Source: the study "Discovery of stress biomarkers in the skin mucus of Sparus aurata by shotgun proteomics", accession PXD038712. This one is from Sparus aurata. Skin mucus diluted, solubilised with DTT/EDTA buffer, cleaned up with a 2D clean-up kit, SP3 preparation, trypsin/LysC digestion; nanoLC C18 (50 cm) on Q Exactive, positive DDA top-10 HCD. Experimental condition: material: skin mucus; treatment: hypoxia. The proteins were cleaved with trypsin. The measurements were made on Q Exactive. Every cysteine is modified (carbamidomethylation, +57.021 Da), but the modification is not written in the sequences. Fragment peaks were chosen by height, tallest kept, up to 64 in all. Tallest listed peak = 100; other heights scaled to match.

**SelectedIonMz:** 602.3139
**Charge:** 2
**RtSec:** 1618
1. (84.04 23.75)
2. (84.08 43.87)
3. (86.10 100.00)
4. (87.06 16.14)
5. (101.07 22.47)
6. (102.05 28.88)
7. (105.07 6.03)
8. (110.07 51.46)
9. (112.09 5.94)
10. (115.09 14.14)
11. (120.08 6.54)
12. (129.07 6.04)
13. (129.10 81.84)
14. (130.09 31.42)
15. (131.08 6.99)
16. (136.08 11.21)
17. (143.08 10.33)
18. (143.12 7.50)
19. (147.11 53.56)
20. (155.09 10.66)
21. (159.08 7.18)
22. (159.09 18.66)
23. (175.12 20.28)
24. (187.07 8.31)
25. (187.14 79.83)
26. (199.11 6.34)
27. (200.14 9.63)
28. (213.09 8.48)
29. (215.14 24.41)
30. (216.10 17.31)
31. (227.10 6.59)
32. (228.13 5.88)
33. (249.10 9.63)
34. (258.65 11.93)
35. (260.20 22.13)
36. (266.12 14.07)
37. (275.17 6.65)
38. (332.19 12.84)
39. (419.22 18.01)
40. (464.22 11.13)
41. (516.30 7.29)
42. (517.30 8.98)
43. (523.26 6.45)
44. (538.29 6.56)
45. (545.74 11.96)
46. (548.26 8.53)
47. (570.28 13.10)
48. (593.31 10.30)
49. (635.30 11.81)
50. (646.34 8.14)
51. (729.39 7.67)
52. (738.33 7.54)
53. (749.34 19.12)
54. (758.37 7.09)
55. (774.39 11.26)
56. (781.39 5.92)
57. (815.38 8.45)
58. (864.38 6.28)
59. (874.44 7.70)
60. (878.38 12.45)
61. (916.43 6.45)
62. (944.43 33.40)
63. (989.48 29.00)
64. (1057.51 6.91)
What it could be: {"TLSQQEEQLK": "firm"}
Mods: none
Mass error: -0.9 ppm
Protein's organism: Sparus aurata
Precursor neutral mass: 1202.613 Da
Fragment matches:
84.04 immonium E-H2O
84.08 immonium K-NH3
86.10 immonium L/I
101.07 immonium Q
102.05 immonium E
129.10 y1-H2O
130.09 y1-NH3
147.11 y1
187.14 a2
215.14 b2
260.20 y2
517.30 y4
593.31 parent-H2O^2
646.34 y5
774.39 y6
916.43 a8
944.43 b8
989.48 y8
1057.51 b9
Apparently also in the isolation window: AATNINNGGLENSESGGAK/3 at m/z 601.95, with b2 143.08, y3 275.17, y4 332.19, y5 419.22, y6 548.26, y7 635.30, y8 749.34, y9 878.38